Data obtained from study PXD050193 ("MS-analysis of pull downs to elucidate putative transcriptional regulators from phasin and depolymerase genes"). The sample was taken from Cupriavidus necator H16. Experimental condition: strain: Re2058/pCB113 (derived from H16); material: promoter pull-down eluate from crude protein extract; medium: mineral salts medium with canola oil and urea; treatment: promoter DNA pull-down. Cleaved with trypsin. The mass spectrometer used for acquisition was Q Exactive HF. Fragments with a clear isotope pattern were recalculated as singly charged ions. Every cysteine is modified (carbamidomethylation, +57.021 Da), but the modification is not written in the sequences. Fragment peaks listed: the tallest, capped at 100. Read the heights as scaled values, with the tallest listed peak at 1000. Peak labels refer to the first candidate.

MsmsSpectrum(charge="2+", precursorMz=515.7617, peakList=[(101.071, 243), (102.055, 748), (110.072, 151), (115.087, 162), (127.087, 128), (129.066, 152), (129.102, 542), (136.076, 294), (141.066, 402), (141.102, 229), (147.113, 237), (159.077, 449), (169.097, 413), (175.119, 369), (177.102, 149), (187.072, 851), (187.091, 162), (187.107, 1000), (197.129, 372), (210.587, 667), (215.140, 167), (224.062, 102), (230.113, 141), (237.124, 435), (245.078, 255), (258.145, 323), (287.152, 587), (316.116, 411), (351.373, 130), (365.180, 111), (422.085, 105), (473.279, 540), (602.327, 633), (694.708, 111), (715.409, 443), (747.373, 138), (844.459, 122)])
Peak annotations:
  175.119 y1
  473.279 y4
  602.327 y5
  715.409 y6
  844.459 y7
  187.072 b2
  316.116 b3
  159.077 a2
  101.071 imm Q
  102.055 imm E
Peptide: ADEIEGQLR - 99%
Mods: none | Formula: C42H71N13O17 | Theoretical neutral mass: 1029.5091 Da | Precursor error: -0.2 ppm | Taxon: Cupriavidus necator | Precursor neutral mass: 1029.509 Da